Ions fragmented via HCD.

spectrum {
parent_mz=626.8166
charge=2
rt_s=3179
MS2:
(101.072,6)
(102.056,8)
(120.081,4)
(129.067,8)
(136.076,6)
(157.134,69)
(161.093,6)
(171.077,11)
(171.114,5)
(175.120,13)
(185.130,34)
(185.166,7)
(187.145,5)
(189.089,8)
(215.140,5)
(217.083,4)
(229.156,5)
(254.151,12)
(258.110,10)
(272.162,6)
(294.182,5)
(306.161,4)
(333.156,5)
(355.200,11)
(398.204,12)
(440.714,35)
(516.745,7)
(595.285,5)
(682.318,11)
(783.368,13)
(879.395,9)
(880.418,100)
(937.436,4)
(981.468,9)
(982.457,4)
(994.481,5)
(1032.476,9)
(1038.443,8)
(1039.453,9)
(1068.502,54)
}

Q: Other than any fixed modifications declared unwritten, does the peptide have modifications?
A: No, none.

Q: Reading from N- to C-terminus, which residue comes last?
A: It is arginine (R).

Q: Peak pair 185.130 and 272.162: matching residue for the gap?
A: The interval measures 87.032 and matches serine (S), residue mass 87.032.

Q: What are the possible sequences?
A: AISTPTSEQYR
P(correct): 99%
Alternative assignments: none close

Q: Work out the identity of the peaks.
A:
ion	m/z
y1	175.120
y4	595.285
y5	682.318
y6	783.368
y7	880.418
y7²⁺	440.714
y8	981.468
y9	1068.502
b2	185.130
b3	272.162
b3-H2O	254.151
b4-H2O	355.200
a2	157.134
internal ST-CO	161.093
internal ST-H2O	171.077
internal ST	189.089
internal SE	217.083
internal EQ	258.110
Q immonium	101.072
E immonium	102.056
Y immonium	136.076

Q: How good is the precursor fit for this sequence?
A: The error is +7.3 ppm, given a calculated m/z of 626.8120.

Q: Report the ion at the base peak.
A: Ion: y7. m/z: 880.418. Corresponds to the last 7 residues (PTSEQYR), charge 1+.

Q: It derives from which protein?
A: 2-oxoisovalerate dehydrogenase subunit alpha, mitochondrial (BCKDHA, P12694), residues 270 to 280.